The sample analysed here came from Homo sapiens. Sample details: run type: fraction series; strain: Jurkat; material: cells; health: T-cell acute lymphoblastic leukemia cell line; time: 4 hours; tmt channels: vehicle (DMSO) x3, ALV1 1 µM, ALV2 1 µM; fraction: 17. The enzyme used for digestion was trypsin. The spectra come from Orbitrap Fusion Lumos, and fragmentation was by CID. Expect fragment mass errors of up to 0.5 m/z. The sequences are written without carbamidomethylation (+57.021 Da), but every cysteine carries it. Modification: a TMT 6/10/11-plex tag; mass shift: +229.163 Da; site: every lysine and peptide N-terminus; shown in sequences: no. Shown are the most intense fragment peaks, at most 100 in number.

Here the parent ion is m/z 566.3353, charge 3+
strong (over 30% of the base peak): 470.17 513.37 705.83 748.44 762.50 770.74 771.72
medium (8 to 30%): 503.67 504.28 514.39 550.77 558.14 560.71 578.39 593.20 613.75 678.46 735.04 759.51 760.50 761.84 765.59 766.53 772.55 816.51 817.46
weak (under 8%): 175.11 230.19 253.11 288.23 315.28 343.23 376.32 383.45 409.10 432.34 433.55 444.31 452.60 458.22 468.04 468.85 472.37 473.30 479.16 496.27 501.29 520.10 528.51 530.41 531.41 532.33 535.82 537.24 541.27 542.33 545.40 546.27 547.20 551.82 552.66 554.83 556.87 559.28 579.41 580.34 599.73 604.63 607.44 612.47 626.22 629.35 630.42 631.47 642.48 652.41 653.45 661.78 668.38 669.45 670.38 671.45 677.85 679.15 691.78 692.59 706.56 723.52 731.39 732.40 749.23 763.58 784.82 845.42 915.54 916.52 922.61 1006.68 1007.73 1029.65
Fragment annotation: 175.11 y1 +R | 288.23 y2 +I | 513.37 y5 +PGA | 470.17 y9²⁺ | 613.75 y12²⁺ +SAE | 343.23 b1 +L | 472.37 b2 +E | 630.42 b4 +SA | 759.51 b5 +E | 816.51 b6 +G | 915.54 b7 +V | 593.20 b9²⁺ +LR | 705.83 b12²⁺ +PGA | 761.84 b13²⁺ +I | 765.59 y7-NH3 | 444.31 a2 | 531.41 a3 | 560.71 precursor-H2O³⁺ | 514.39 y5 M+1 | 760.50 b5 M+1
Top hit: LESAEGVLRPGAIR
Confidence: 99%
Alternatives: none found
Elemental formula: C71[13C]4H130N21[15N]O22
Monoisotopic mass: 1695.9835 Da
Mass error: +0.4 ppm
Backbone bonds with an ion: 9 of 13
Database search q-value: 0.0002
From protein: DNA polymerase epsilon catalytic subunit A (POLE, Q07864)
Neutral mass: 1695.984 Da
Order not shown by the fragments: S3-A4, L8-R9, P10-A12